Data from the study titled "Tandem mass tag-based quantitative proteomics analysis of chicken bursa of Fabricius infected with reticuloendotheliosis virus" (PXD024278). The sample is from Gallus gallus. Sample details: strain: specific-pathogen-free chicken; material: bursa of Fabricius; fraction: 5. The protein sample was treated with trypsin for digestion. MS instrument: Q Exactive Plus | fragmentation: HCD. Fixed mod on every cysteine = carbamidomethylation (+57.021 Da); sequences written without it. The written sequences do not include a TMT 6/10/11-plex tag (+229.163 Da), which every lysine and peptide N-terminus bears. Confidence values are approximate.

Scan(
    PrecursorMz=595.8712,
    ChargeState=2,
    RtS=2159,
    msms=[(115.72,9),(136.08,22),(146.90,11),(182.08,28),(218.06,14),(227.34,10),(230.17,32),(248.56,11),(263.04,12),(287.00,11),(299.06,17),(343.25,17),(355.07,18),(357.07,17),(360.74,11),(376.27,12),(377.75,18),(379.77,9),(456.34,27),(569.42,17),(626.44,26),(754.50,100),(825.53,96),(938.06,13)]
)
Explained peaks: 182.08: y(1) +Y | 343.25: b(1) +L | 456.34: b(2) +L | 569.42: b(3) +L | 626.44: b(4) +G | 754.50: b(6) +AG | 825.53: b(7) +A | 136.08: Y immonium | 230.17: tag ion
Match: LLLGAGALAY
Posterior probability: 99%
Could also be: n/a
Formula: C54[13C]4H96N11[15N]O14; Calculated monoisotopic mass: 1189.7273 Da; Error: +0.4 ppm; Cleavages seen: 7 of 9; Residues the ladder does not order: A5-G6, L8-A9